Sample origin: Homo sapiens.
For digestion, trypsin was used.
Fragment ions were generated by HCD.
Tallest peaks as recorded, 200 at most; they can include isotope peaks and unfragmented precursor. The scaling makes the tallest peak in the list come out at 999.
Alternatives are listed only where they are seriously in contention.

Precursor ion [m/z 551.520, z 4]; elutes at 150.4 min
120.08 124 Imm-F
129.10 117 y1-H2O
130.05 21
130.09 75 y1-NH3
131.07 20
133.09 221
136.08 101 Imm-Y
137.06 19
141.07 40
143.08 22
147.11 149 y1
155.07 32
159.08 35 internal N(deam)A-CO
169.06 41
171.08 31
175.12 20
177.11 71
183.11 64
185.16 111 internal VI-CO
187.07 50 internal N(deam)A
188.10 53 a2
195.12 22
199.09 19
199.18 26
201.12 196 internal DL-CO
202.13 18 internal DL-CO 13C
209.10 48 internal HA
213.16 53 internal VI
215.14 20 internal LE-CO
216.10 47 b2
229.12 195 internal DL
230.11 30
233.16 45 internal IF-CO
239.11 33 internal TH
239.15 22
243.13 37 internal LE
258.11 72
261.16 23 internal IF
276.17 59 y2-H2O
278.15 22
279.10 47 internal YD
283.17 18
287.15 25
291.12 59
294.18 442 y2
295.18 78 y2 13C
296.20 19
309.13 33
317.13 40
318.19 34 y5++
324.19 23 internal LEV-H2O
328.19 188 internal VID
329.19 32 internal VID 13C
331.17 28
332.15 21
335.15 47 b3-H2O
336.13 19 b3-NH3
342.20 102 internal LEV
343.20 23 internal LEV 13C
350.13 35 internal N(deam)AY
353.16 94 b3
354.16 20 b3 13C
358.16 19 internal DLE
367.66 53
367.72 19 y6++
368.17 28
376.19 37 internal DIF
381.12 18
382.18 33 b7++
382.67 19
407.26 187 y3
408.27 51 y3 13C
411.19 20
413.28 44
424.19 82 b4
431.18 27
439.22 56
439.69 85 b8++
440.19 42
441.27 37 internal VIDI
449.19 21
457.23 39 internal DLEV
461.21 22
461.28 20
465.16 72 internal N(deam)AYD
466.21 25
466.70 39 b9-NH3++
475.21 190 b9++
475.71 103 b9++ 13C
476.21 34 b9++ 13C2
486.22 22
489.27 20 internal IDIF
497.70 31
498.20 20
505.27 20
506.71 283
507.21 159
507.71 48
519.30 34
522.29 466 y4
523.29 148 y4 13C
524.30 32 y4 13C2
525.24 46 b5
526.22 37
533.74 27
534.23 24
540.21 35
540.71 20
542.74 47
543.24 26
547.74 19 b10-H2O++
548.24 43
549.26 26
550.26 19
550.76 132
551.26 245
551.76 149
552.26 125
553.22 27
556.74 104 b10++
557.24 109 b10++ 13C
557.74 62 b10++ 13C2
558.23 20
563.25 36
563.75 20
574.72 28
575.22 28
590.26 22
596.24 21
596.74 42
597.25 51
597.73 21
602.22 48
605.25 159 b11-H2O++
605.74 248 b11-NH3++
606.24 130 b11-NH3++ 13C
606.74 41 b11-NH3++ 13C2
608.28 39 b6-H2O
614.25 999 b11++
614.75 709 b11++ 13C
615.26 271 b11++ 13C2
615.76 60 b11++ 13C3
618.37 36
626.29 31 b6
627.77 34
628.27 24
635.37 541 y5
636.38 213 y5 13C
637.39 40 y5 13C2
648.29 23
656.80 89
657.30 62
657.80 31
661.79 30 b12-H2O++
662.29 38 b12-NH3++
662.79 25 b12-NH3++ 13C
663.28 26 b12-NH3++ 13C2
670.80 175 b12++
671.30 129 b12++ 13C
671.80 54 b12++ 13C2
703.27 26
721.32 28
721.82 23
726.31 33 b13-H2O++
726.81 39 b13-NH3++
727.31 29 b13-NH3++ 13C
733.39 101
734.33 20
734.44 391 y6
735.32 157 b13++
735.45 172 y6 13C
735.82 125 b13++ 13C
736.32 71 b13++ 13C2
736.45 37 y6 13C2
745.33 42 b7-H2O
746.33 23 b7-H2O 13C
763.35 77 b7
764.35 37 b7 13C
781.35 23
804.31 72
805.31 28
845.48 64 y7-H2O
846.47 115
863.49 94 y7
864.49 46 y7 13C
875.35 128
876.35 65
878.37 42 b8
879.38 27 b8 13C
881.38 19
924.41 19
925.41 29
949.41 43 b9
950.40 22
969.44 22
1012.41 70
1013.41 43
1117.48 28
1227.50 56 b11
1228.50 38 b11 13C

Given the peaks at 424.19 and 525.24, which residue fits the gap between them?
Observed 101.05, residue mass 101.05, matched to threonine (T).

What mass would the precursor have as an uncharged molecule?
It is 2202.051 Da, since (m/z − 1.00728) × 4 gives that value.

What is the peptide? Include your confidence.
NTHATTHN(deam)AYDLEVIDIFK (prob. 99%)

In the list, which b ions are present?
b2, b3, b4, b5, b6, b7, b8, b9, b10, b11, b12 and b13.

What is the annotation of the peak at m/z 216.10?
What appears at m/z 216.10 is b2, namely the first 2 residues (NT), charge 1+.

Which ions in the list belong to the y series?
y1, y2, y3, y4, y5, y6 and y7.